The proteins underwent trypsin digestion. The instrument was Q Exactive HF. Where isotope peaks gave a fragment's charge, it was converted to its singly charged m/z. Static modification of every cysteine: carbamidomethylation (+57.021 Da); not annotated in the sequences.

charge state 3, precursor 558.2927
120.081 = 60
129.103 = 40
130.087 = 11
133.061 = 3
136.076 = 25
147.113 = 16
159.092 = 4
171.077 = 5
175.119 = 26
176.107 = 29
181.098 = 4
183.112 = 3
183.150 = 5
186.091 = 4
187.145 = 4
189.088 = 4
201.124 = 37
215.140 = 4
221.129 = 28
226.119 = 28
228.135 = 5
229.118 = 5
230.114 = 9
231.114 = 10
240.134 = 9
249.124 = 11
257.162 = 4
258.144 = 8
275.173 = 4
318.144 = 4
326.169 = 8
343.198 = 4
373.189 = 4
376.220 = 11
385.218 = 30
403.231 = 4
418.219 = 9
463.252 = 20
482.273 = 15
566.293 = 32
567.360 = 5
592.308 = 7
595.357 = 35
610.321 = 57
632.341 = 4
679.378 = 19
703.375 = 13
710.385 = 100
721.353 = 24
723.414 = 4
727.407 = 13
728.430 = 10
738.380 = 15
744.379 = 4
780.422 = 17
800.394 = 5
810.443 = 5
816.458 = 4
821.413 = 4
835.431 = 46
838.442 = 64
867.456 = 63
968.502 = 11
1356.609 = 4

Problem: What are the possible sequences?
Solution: DLRPLDQPQFSTQK
Estimated probability: 99%

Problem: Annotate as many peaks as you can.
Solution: 120.081 = imm F, 129.103 = y1-H2O, 130.087 = y1-NH3, 147.113 = y1, 171.077 = internal ST-H2O, 189.088 = internal ST, 201.124 = a2, 226.119 = internal QP, 229.118 = b2, 230.114 = internal TQ, 257.162 = y2-H2O, 258.144 = y2-NH3, 275.173 = y2, 326.169 = internal PLD, 373.189 = internal PQF, 376.220 = y3, 385.218 = b3, 418.219 = y7++, 463.252 = y4, 482.273 = b4, 567.360 = a5, 592.308 = y5-H2O, 595.357 = b5, 610.321 = y5, 710.385 = b6, 721.353 = y6-NH3, 738.380 = y6, 810.443 = a7, 821.413 = b7-NH3, 835.431 = y7, 838.442 = b7

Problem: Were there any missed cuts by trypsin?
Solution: Count: 0.

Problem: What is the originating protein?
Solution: Probable endonuclease LCL3 (BJF96_g5256, A0AA45ALV3), residues 745 to 758 (not unique: other genes encoding it, 1).

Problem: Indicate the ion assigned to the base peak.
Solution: The peak at m/z 710.385 is b6: the first 6 residues (DLRPLD), charge 1+.